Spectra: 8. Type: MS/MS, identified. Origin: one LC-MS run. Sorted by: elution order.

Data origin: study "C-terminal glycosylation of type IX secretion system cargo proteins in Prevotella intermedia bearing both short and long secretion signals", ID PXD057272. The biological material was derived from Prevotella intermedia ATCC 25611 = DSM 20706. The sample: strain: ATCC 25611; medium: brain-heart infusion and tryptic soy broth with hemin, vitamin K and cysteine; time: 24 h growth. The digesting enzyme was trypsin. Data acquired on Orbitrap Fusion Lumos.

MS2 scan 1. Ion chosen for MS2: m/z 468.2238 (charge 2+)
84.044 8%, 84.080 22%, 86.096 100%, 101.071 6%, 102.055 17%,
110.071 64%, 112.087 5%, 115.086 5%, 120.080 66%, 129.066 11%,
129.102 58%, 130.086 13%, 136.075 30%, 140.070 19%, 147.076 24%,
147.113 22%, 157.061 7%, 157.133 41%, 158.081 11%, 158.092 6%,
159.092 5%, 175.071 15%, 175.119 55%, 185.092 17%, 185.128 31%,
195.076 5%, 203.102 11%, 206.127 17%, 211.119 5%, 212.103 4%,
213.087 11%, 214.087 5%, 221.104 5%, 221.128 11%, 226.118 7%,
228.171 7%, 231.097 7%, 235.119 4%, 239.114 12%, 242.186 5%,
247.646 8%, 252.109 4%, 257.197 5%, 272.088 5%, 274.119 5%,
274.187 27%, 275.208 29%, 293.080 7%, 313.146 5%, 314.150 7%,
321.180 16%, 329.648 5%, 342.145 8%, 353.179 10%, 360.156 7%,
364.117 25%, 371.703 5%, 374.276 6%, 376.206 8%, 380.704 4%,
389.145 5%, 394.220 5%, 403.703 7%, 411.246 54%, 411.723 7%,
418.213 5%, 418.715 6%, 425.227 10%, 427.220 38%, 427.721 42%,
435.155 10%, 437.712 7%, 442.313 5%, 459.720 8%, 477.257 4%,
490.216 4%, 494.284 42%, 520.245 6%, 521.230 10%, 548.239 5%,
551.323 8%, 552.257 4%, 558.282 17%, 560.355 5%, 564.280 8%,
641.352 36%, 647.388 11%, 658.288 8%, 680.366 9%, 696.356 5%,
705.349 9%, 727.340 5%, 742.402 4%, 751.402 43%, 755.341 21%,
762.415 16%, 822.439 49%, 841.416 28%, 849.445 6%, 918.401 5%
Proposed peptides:
1. ETFM[Oxidation]HVR | 0.99
Observed mass: 934.433 Da
Fragment ions: 175.119: y1; 274.187: y2; 411.246: y3; 558.282: y4; 705.349: y5; 353.179: y5²⁺; 403.703: y6²⁺; 231.097: b2; 158.092: y1-NH3; 394.220: y3-NH3; 494.284: y4-CH4SO; 641.352: y5-CH4SO; 321.180: y5-CH4SO²⁺; 742.402: y6-CH4SO; 371.703: y6-CH4SO²⁺; 213.087: b2-H2O; 360.156: b3-H2O; 102.055: a1; 203.102: a2; 84.044: imm E-H2O; 110.071: imm H; 112.087: imm R-NH3; 120.080: imm F
Apparently also in the isolation window: SSDSWVKK, 2+, precursor 468.74. Ions: 147.113: y1; 175.071: b2; 275.208: y2; 374.276: y3; 560.355: y4; 647.388: y5; 762.415: y6; 849.445: y7

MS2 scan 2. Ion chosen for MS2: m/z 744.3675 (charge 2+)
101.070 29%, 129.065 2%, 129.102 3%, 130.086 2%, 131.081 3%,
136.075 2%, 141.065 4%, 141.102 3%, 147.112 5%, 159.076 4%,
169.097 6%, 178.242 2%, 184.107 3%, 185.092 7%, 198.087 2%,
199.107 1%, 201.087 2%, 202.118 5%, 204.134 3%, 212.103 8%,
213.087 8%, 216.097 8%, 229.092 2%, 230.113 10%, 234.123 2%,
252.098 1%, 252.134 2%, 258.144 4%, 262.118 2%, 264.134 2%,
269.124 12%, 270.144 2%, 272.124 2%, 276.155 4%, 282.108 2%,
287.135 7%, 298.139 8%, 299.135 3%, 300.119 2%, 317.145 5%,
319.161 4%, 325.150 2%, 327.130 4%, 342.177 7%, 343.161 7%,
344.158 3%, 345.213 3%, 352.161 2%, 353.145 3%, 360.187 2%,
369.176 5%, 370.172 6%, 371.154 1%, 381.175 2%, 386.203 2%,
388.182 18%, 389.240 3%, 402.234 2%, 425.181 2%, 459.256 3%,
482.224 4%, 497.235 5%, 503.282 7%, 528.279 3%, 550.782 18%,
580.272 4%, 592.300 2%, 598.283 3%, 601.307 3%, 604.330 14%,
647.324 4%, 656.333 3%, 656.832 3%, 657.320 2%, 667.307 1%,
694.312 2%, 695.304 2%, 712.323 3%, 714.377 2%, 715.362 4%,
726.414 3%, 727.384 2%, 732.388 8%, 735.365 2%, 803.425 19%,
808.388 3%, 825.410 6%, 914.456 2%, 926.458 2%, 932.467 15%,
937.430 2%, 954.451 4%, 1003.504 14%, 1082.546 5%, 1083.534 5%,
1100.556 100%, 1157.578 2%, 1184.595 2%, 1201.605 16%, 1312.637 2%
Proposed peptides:
1. ASQTPAEAQTNLEK | 0.99
Observed mass: 1486.720 Da
Fragment ions: 147.112: y1; 276.155: y2; 389.240: y3; 503.282: y4; 604.330: y5; 732.388: y6; 803.425: y7; 932.467: y8; 1003.504: y9; 1100.556: y10; 550.782: y10²⁺; 1201.605: y11; 601.307: y11²⁺; 159.076: b2; 287.135: b3; 388.182: b4; 129.102: y1-H2O; 130.086: y1-NH3; 258.144: y2-H2O; 714.377: y6-H2O; 715.362: y6-NH3; 914.456: y8-H2O; 1082.546: y10-H2O; 1083.534: y10-NH3; 592.300: y11-H2O²⁺; 1312.637: y12-NH3; 656.333: y12-H2O²⁺; 141.065: b2-H2O; 269.124: b3-H2O; 370.172: b4-H2O; 371.154: b4-NH3; 667.307: b7-H2O; 131.081: a2; 360.187: a4; 735.365: prec-H2O²⁺; 141.102: internal PA-CO; 169.097: internal PA; 198.087: internal SQ-H2O; 199.107: internal TP; 201.087: internal AE; 202.118: internal QT-CO; 212.103: internal QT-H2O; 216.097: internal SQ; 230.113: internal QT; 252.134: internal TPA-H2O; 270.144: internal TPA; 272.124: internal AEA; 298.139: internal PAE; 299.135: internal SQT-H2O; 317.145: internal SQT; 344.158: internal QTN; 369.176: internal PAEA; 497.235: internal PAEAQ; 598.283: internal PAEAQT; 101.070: imm Q; 656.832: y12-H2O²⁺ isotope

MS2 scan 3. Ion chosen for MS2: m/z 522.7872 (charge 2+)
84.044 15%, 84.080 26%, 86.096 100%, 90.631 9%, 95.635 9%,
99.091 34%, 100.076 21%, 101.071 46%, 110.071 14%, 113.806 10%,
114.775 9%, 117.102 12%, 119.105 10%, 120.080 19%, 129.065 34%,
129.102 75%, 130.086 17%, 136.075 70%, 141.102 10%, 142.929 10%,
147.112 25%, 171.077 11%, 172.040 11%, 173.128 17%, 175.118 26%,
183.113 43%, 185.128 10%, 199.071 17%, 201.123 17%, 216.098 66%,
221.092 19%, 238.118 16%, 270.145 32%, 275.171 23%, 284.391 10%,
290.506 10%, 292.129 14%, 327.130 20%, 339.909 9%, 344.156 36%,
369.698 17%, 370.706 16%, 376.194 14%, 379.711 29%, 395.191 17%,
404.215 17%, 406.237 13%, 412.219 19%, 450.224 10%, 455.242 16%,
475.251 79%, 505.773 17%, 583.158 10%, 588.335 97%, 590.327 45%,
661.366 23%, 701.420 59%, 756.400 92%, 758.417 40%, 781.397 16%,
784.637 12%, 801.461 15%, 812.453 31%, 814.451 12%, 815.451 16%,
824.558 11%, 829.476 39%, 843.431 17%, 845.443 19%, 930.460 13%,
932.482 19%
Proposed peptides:
1. TNQIIAEGAK | 0.99
Observed mass: 1043.560 Da
Fragment ions: 147.112: y1; 275.171: y3; 404.215: y4; 475.251: y5; 588.335: y6; 701.420: y7; 829.476: y8; 216.098: b2; 344.156: b3; 129.102: y1-H2O; 130.086: y1-NH3; 201.123: y2-NH3; 812.453: y8-NH3; 406.237: y8-H2O²⁺; 199.071: b2-NH3; 327.130: b3-NH3; 84.044: imm E-H2O; 84.080: imm K-NH3; 86.096: imm L/I; 101.071: imm Q
Apparently also in the isolation window: LSSPATLNSR, 2+, precursor 523.28. Ions: 175.118: y1; 376.194: y3; 590.327: y5; 661.366: y6; 758.417: y7; 845.443: y8; 932.482: y9

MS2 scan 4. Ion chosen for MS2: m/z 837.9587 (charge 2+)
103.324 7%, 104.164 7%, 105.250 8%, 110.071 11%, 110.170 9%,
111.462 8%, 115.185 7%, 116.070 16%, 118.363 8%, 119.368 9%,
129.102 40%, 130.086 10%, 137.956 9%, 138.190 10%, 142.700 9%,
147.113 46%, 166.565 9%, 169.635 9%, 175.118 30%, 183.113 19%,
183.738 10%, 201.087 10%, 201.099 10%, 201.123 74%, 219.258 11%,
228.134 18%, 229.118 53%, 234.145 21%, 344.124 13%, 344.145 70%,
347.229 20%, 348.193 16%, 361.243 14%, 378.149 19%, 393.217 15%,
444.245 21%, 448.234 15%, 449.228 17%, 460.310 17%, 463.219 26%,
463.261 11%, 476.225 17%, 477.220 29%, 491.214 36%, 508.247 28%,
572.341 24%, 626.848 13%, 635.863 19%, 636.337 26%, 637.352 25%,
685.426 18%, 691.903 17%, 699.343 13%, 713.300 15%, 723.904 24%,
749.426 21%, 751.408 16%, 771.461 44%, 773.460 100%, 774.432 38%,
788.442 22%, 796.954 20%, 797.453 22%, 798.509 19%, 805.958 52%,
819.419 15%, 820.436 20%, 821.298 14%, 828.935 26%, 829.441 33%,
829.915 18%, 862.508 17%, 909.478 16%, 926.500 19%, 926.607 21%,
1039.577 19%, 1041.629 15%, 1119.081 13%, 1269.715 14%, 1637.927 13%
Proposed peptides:
1. EVLNNDKLIKDM[Oxidation]VK | 0.99
Observed mass: 1673.903 Da
Fragment ions: 147.113: y1; 393.217: y3; 508.247: y4; 636.337: y5; 749.426: y6; 862.508: y7; 723.904: y12²⁺; 229.118: b2; 926.500: b8; 1039.577: b9; 129.102: y1-H2O; 130.086: y1-NH3; 444.245: y4-CH4SO; 491.214: y4-NH3; 572.341: y5-CH4SO; 685.426: y6-CH4SO; 798.509: y7-CH4SO; 926.607: y8-CH4SO; 1041.629: y9-CH4SO; 1269.715: y11-CH4SO; 691.903: y12-CH4SO²⁺; 909.478: b8-NH3; 201.123: a2; 805.958: prec-CH4SO²⁺; 829.441: prec-NH3²⁺

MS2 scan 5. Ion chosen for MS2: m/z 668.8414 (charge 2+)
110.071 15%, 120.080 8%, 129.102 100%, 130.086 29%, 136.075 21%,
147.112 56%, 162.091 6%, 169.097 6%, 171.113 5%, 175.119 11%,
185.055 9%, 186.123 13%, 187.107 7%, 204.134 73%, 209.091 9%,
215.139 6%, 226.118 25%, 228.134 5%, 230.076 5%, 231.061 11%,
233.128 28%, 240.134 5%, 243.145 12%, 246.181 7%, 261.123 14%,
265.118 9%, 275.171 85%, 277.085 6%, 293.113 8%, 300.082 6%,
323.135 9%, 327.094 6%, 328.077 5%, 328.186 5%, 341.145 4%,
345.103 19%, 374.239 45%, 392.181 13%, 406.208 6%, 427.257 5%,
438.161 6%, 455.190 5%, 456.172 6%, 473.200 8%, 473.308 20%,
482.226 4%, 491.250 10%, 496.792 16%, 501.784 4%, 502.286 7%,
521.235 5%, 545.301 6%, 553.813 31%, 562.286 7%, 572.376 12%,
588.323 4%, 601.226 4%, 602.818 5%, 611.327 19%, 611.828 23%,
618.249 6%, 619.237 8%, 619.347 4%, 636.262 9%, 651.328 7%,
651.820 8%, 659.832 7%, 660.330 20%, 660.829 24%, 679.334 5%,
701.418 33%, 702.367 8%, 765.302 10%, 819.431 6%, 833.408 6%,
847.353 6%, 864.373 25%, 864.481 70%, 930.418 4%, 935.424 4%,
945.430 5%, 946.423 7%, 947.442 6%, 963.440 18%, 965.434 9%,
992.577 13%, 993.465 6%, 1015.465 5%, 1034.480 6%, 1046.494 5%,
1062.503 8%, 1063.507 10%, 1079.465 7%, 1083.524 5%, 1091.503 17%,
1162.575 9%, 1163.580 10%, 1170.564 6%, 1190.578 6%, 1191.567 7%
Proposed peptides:
1. RGINFNMNSGVK | 0.99
Observed mass: 1335.668 Da
Fragment ions: 147.112: y1; 246.181: y2; 562.286: y10²⁺; 588.323: b5; 702.367: b6; 833.408: b7; 947.442: b8; 1034.480: b9; 1091.503: b10; 1190.578: b11; 129.102: y1-H2O; 130.086: y1-NH3; 1162.575: y11-H2O; 930.418: b8-NH3; 1063.507: a10; 659.832: prec-H2O²⁺; 660.330: prec-NH3²⁺; 120.080: imm F; 660.829: prec-NH3²⁺ isotope; 1163.580: y11-H2O isotope

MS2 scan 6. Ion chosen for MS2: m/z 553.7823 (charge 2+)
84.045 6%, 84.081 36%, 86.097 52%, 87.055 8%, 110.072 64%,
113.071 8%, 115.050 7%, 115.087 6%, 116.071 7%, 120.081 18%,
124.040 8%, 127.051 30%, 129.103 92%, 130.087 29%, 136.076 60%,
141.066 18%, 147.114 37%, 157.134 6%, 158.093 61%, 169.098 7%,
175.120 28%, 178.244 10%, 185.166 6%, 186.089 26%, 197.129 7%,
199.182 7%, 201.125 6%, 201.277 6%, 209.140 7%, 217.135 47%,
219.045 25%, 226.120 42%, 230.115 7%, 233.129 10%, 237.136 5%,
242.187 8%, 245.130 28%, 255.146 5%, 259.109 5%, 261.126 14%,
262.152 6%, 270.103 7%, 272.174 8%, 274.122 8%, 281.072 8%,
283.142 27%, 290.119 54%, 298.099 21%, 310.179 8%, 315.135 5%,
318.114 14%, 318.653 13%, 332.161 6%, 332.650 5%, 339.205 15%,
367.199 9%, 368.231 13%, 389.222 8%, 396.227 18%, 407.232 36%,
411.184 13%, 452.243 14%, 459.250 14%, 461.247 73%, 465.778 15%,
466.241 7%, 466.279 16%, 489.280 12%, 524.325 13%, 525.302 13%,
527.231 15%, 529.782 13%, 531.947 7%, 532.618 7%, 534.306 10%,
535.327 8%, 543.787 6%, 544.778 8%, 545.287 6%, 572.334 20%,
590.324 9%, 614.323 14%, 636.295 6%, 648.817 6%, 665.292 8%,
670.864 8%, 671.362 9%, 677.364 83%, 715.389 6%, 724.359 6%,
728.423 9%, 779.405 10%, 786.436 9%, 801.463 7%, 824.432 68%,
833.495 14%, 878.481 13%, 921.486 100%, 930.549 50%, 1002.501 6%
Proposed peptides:
1. NAPFSTNISR | 0.99
Observed mass: 1105.550 Da
Fragment ions: 175.120: y1; 262.152: y2; 489.280: y4; 590.324: y5; 677.364: y6; 824.432: y7; 921.486: y8; 461.247: y8²⁺; 186.089: b2; 283.142: b3; 452.243: y8-H2O²⁺; 87.055: a1; 158.093: a2; 255.146: a3; 544.778: prec-H2O²⁺; 332.161: internal PFS; 86.097: imm L/I; 120.081: imm F

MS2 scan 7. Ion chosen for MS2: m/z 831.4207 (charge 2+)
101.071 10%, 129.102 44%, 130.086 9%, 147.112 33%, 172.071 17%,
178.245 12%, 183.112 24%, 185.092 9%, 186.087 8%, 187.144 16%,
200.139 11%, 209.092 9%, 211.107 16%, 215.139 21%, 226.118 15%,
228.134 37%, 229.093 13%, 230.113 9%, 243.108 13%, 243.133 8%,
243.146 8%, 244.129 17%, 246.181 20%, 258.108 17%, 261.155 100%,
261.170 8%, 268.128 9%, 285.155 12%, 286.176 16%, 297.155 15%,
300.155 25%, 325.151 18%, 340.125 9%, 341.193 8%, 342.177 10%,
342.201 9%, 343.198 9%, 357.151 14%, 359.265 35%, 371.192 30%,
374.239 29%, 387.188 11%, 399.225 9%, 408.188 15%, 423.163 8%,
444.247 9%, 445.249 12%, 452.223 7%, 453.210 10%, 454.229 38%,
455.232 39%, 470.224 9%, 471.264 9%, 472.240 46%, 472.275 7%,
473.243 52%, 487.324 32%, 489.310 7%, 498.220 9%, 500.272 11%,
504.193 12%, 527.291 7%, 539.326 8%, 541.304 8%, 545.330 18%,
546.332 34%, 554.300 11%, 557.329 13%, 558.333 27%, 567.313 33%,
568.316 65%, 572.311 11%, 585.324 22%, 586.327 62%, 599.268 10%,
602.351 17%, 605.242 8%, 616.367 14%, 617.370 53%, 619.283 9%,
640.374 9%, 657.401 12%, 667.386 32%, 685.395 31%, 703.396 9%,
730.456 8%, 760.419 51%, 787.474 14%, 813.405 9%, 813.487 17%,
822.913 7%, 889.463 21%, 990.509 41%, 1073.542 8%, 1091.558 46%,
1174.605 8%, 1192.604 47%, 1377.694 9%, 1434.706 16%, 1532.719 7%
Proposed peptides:
1. LNGGQTTTEGTDLINK | 0.99
Observed mass: 1660.827 Da
Fragment ions: 147.112: y1; 261.155: y2; 374.239: y3; 487.324: y4; 602.351: y5; 703.396: y6; 760.419: y7; 889.463: y8; 990.509: y9; 1091.558: y10; 1192.604: y11; 1377.694: y13; 1434.706: y14; 228.134: b2; 285.155: b3; 342.177: b4; 129.102: y1-H2O; 130.086: y1-NH3; 243.146: y2-H2O; 244.129: y2-NH3; 585.324: y5-NH3; 1073.542: y10-H2O; 211.107: b2-NH3; 268.128: b3-NH3; 325.151: b4-NH3; 452.223: b5-H2O; 453.210: b5-NH3; 200.139: a2; 822.913: prec-NH3²⁺; 229.093: internal NGG; 243.108: internal GGQ; 342.201: internal DLI; 357.151: internal NGGQ; 387.188: internal GTDL; 101.071: imm Q

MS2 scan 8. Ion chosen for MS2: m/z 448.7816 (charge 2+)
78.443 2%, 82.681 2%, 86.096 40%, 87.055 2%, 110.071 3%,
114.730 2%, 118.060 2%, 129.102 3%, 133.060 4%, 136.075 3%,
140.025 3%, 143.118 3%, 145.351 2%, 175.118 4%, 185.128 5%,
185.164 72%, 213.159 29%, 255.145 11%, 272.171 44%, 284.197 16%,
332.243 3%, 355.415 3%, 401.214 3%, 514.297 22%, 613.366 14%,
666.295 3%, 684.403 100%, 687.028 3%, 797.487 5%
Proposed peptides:
1. VIAVLEPR | 0.99
Observed mass: 895.549 Da
Fragment ions: 175.118: y1; 272.171: y2; 401.214: y3; 514.297: y4; 613.366: y5; 684.403: y6; 797.487: y7; 213.159: b2; 284.197: b3; 255.145: y2-NH3; 185.164: a2; 185.128: internal IA; 86.096: imm L/I